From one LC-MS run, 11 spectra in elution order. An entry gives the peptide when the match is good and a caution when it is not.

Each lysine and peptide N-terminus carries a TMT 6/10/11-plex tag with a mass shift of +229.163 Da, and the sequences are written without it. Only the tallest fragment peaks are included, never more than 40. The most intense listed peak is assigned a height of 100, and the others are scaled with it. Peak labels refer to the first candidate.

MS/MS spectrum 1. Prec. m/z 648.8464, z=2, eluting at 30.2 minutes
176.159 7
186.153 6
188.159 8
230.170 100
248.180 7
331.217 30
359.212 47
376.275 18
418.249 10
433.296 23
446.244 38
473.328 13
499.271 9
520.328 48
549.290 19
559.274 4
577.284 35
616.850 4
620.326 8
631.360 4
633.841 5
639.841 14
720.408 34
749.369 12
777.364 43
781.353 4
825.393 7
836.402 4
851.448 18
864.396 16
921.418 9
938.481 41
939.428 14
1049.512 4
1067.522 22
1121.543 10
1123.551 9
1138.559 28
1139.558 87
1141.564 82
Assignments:
  376.28 y(1)
  433.30 y(2)
  520.33 y(3)
  720.41 y(5)
  851.45 y(6)
  938.48 y(7)
  359.21 b(1)
  446.24 b(2)
  577.28 b(3)
  777.36 b(5)
  864.40 b(6)
  921.42 b(7)
  631.36 y(4)-H2O
  559.27 b(3)-H2O
  331.22 a(1)
  418.25 a(2)
  549.29 a(3)
  749.37 a(5)
  836.40 a(6)
  639.84 precursor-H2O++
  230.17 whole tag
Possible sequences: {"ESMAESGK": "90%"}

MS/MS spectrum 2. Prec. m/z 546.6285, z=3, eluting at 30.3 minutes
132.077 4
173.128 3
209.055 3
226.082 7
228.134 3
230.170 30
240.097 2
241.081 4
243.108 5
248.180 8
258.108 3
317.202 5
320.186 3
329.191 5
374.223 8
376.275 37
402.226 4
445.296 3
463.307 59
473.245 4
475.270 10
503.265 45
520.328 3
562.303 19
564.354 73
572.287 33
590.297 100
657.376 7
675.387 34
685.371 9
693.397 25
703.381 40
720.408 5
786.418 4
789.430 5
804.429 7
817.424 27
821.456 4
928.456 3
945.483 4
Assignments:
  376.28 y(1)
  463.31 y(2)
  564.35 y(3)
  693.40 y(4)
  821.46 y(5)
  317.20 b(1)
  374.22 b(2)
  503.27 b(3)
  590.30 b(4)
  703.38 b(5)
  817.42 b(6)
  945.48 b(7)
  445.30 y(2)-H2O
  675.39 y(4)-H2O
  804.43 y(5)-NH3
  402.23 y(5)-H2O++
  572.29 b(4)-H2O
  685.37 b(5)-H2O
  928.46 b(7)-NH3
  475.27 a(3)
  562.30 a(4)
  789.43 a(6)
  228.13 int(LN)
  240.10 int(QE-H2O)
  243.11 int(NQ)
  258.11 int(QE)
  230.17 whole tag
Possible sequences: {"SGESLNQETSK": "99%"}

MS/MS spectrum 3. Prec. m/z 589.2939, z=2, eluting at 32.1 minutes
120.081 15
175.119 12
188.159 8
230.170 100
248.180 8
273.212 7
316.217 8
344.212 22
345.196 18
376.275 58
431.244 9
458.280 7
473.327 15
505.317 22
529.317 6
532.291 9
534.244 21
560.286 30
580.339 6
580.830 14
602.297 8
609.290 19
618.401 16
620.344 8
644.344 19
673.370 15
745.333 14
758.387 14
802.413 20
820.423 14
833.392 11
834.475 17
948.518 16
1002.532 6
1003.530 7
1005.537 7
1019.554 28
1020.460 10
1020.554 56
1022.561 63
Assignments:
  175.12 y(1)
  534.24 y(4)
  833.39 y(7)
  345.20 b(1)
  458.28 b(2)
  529.32 b(3)
  644.34 b(4)
  758.39 b(5)
  230.17 whole tag
Possible sequences: {"DLADNMNR": "85%"}

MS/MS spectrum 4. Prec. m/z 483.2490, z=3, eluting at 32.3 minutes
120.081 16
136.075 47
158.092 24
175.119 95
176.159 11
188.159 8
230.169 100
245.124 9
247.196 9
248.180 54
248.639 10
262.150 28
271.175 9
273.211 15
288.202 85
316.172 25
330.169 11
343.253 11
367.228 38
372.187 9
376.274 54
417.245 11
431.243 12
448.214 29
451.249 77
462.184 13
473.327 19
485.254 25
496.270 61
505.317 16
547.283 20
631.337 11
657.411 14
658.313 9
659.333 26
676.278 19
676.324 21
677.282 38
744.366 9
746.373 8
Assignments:
  175.12 y(1)
  262.15 y(2)
  448.21 y(4)
  547.28 y(5)
  676.32 y(6)
  367.23 b(1)
  496.27 b(2)
  248.64 b(2)++
  659.33 b(3)
  330.17 b(3)++
  158.09 y(1)-NH3
  245.12 y(2)-NH3
  658.31 y(6)-H2O
  631.34 a(3)
  136.08 imm. Y
  230.17 whole tag
Possible sequences: {"HEYLEVGESR": "98%"}

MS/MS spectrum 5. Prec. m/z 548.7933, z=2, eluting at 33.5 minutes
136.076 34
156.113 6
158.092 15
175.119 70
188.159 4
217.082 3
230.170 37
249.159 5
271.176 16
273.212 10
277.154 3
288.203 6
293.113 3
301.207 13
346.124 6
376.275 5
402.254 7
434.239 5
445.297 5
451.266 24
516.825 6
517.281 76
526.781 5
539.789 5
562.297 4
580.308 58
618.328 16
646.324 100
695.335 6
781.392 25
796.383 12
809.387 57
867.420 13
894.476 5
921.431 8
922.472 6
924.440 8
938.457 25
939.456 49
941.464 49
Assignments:
  175.12 y(1)
  288.20 y(2)
  451.27 y(3)
  580.31 y(4)
  695.34 y(5)
  796.38 y(6)
  301.21 b(1)
  402.25 b(2)
  517.28 b(3)
  646.32 b(4)
  809.39 b(5)
  922.47 b(6)
  158.09 y(1)-NH3
  271.18 y(2)-NH3
  434.24 y(3)-NH3
  562.30 y(4)-H2O
  273.21 a(1)
  618.33 a(4)
  781.39 a(5)
  894.48 a(6)
  539.79 precursor-H2O++
  217.08 int(TD)
  249.16 int(YL-CO)
  277.15 int(YL)
  293.11 int(EY)
  346.12 int(TDE)
  136.08 imm. Y
  230.17 whole tag
Possible sequences: {"ATDEYLR": "98%"}

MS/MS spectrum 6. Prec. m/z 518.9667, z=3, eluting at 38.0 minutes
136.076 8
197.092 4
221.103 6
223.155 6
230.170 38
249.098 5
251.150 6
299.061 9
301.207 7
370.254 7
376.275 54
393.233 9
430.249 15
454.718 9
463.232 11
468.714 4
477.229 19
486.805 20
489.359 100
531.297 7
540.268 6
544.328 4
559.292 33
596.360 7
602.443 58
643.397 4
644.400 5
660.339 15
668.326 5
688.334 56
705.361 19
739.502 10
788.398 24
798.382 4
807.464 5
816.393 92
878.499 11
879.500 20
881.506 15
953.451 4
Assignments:
  376.28 y(1)
  489.36 y(2)
  602.44 y(3)
  739.50 y(4)
  370.25 y(4)++
  301.21 b(1)
  430.25 b(2)
  559.29 b(3)
  688.33 b(4)
  816.39 b(5)
  953.45 b(6)
  477.23 b(6)++
  798.38 b(5)-H2O
  468.71 b(6)-NH3++
  531.30 a(3)
  660.34 a(4)
  788.40 a(5)
  223.16 int(HL-CO)
  251.15 int(HL)
  230.17 whole tag
Possible sequences: {"AEEEQHLLK": "99%"}

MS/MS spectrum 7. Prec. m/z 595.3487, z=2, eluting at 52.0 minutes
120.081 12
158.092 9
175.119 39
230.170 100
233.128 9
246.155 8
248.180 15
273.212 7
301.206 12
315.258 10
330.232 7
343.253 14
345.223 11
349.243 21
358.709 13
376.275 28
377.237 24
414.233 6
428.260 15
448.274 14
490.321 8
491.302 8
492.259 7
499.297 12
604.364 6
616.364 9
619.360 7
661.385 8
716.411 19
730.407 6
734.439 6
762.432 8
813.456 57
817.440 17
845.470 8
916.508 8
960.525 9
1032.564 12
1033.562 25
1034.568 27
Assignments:
  175.12 y(1)
  301.21 b(1)
  817.44 b(6)
  916.51 b(7)
  158.09 y(1)-NH3
  273.21 a(1)
  330.23 a(2)
  230.17 whole tag
Possible sequences: {"AGLSMQVVR": "70%"}

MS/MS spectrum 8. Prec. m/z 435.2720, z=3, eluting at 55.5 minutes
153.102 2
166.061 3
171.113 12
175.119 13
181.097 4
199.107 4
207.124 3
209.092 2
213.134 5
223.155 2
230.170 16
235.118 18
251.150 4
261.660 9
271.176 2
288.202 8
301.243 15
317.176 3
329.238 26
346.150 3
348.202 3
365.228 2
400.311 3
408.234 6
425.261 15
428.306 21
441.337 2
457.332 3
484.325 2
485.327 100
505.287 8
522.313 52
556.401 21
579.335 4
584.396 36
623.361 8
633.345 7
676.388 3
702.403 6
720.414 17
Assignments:
  175.12 y(1)
  288.20 y(2)
  425.26 y(3)
  213.13 y(3)++
  522.31 y(4)
  261.66 y(4)++
  623.36 y(5)
  720.41 y(6)
  329.24 b(1)
  428.31 b(2)
  485.33 b(3)
  584.40 b(4)
  271.18 y(2)-NH3
  408.23 y(3)-NH3
  505.29 y(4)-NH3
  702.40 y(6)-H2O
  301.24 a(1)
  400.31 a(2)
  457.33 a(3)
  556.40 a(4)
  171.11 int(PT-CO)
  181.10 int(PT-H2O)
  199.11 int(PT)
  207.12 int(PH-CO)
  223.16 int(HL-CO)
  235.12 int(PH)
  251.15 int(HL)
  348.20 int(PHL)
  230.17 whole tag
Possible sequences: {"VVGVPTPHLR": "99%"}

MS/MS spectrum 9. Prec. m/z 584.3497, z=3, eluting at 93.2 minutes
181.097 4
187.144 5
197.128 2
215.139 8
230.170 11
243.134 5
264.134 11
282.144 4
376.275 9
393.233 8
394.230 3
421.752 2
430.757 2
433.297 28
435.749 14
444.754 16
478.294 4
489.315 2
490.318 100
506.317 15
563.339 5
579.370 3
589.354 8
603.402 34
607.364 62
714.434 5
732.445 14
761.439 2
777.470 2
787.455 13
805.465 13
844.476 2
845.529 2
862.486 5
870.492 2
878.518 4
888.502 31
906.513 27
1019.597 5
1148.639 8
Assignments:
  376.28 y(1)
  433.30 y(2)
  490.32 y(3)
  603.40 y(4)
  732.45 y(5)
  845.53 y(6)
  393.23 b(1)
  506.32 b(2)
  607.36 b(3)
  805.47 b(5)
  906.51 b(6)
  1019.60 b(7)
  1148.64 b(8)
  714.43 y(5)-H2O
  589.35 b(3)-H2O
  787.46 b(5)-H2O
  888.50 b(6)-H2O
  579.37 a(3)
  777.47 a(5)
  878.52 a(6)
  187.14 int(LT-CO)
  197.13 int(LT-H2O)
  215.14 int(LT)
  243.13 int(LE)
  230.17 whole tag
Possible sequences: {"YLTPTTLELGGK": "99%"}

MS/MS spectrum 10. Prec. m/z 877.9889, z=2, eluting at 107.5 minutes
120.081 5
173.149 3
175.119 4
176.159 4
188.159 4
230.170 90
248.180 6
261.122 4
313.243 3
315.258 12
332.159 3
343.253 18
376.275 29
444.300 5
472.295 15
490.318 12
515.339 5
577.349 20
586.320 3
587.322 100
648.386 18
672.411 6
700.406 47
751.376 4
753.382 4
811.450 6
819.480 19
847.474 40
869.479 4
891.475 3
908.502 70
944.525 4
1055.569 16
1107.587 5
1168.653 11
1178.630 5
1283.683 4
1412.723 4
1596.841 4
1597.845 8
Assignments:
  376.28 y(1)
  490.32 y(2)
  577.35 y(3)
  648.39 y(4)
  811.45 y(5)
  908.50 y(6)
  1055.57 y(7)
  1168.65 y(8)
  1283.68 y(9)
  1412.72 y(10)
  343.25 b(1)
  472.30 b(2)
  587.32 b(3)
  700.41 b(4)
  847.47 b(5)
  944.53 b(6)
  1107.59 b(7)
  1178.63 b(8)
  891.48 y(6)-NH3
  315.26 a(1)
  444.30 a(2)
  672.41 a(4)
  819.48 a(5)
  869.48 precursor-NH3++
  261.12 int(PY)
  332.16 int(PYA)
  120.08 imm. F
  230.17 whole tag
Possible sequences: {"LEDLFPYASNK": "99%"}

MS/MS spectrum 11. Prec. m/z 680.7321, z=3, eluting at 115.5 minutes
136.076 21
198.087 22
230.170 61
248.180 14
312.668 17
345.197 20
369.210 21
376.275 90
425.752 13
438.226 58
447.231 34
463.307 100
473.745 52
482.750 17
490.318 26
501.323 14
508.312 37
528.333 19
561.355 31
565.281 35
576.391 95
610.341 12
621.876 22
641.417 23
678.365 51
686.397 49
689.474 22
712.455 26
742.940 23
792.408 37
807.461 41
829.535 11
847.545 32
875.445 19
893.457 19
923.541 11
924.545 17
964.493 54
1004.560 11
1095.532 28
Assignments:
  610.34 y(6)
  923.54 y(9)
  528.33 b(3)
  641.42 b(4)
  712.46 b(5)
  1004.56 b(7)
  136.08 imm. Y
  230.17 whole tag
Possible sequences: {"QAVIAYEISLIHAAGVR": "60%", "DQAKGQPAPQANK": "5%"}

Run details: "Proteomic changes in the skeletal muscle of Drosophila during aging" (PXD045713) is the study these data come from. Organism of origin: Drosophila melanogaster. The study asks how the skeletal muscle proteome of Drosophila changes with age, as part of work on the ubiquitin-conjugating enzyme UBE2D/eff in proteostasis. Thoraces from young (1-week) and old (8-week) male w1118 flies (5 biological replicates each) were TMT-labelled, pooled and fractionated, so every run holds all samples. The sample: run type: fraction series; strain: w1118; material: thorax (skeletal muscle), male; mixed conditions: age 1 week and 8 weeks; fraction: 3. The proteins were cleaved with trypsin. Instrument = Orbitrap Fusion; fragmentation = HCD.